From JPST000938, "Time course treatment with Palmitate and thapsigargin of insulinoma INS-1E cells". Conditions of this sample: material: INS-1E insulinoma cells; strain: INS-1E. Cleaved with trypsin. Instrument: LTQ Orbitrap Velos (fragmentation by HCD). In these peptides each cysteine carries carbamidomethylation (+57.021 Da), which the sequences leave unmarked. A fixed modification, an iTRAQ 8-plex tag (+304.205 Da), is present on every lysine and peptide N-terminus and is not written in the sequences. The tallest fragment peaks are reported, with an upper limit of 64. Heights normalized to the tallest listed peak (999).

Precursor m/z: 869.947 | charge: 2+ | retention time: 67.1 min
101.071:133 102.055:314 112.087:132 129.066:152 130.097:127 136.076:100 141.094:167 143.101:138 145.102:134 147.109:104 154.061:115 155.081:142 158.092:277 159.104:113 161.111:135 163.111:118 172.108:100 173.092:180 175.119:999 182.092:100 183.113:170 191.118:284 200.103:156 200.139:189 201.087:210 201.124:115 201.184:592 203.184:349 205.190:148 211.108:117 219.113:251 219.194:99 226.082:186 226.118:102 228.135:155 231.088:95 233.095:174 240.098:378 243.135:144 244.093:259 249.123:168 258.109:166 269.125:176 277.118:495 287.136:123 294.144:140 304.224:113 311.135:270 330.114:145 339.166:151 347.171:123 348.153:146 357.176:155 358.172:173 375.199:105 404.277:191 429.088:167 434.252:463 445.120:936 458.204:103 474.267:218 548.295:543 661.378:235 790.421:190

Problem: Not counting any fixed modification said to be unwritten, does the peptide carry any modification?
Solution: No, nothing to report.

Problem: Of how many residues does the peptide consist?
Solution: It has 12 residues.

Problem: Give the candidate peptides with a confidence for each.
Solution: ENLEQAFEVAER (99%)

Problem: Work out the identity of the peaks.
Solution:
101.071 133 immonium Q
102.055 314 immonium E
112.087 132 immonium R-17
129.066 152 ?
130.097 127 ?
136.076 100 ?
141.094 167 ?
143.101 138 ?
145.102 134 ?
147.109 104 ?
154.061 115 ?
155.081 142 ?
158.092 277 y1-17
159.104 113 ?
161.111 135 ?
163.111 118 ?
172.108 100 ?
173.092 180 ?
175.119 999 y1
182.092 100 ?
183.113 170 ?
191.118 284 ?
200.103 156 ?
200.139 189 ?
201.087 210 ?
201.124 115 ?
201.184 592 ?
203.184 349 ?
205.190 148 ?
211.108 117 ?
219.113 251 ?
219.194 99 ?
226.082 186 ?
226.118 102 ?
228.135 155 ?
231.088 95 ?
233.095 174 ?
240.098 378 ?
243.135 144 ?
244.093 259 ?
249.123 168 ?
258.109 166 ?
269.125 176 ?
277.118 495 ?
287.136 123 y2-17
294.144 140 ?
304.224 113 ?
311.135 270 ?
330.114 145 ?
339.166 151 int. NLE-18
347.171 123 int. QAF
348.153 146 int. AFE
357.176 155 int. NLE
358.172 173 y3-17
375.199 105 y3
404.277 191 ?
429.088 167 ?
434.252 463 b1
445.120 936 ?
458.204 103 ?
474.267 218 y4
548.295 543 b2
661.378 235 b3
790.421 190 b4

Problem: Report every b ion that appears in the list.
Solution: b1, b2, b3 and b4.

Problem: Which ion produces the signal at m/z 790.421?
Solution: m/z 790.421 represents b4, namely the first 4 residues (ENLE), charge 1+.